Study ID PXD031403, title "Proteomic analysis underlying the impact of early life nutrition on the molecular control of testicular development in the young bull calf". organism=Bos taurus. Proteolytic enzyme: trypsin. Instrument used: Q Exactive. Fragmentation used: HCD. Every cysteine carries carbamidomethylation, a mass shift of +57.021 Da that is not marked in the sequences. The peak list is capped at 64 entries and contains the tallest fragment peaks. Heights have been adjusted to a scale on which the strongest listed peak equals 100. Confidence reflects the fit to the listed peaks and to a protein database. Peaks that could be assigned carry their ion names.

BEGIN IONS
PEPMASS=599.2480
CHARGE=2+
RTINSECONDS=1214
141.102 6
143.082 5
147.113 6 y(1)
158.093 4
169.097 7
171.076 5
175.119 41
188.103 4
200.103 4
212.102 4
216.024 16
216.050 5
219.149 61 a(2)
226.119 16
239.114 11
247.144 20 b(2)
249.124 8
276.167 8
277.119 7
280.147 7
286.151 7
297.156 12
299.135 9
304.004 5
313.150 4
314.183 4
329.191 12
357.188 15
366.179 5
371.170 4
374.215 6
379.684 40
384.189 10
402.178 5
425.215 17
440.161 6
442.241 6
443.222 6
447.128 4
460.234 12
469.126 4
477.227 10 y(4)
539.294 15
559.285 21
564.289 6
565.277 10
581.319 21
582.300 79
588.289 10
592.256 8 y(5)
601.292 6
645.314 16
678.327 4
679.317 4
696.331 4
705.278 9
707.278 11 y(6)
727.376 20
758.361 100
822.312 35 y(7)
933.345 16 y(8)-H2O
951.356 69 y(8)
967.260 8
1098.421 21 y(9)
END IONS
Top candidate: VFEDDDSNEK
Assignment confidence: 99%
Elemental formula: C49H72N12O23 | Theoretical neutral mass: 1196.4833 Da | Error: -1.6 ppm | Share of listed intensity explained: 27% | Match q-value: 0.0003 | Source protein: 17S U2 SnRNP complex component HTATSF1 (HTATSF1, A0A3Q1ML81) | Residues: 714-723 | Species: Bos taurus | Observed mass: 1196.481 Da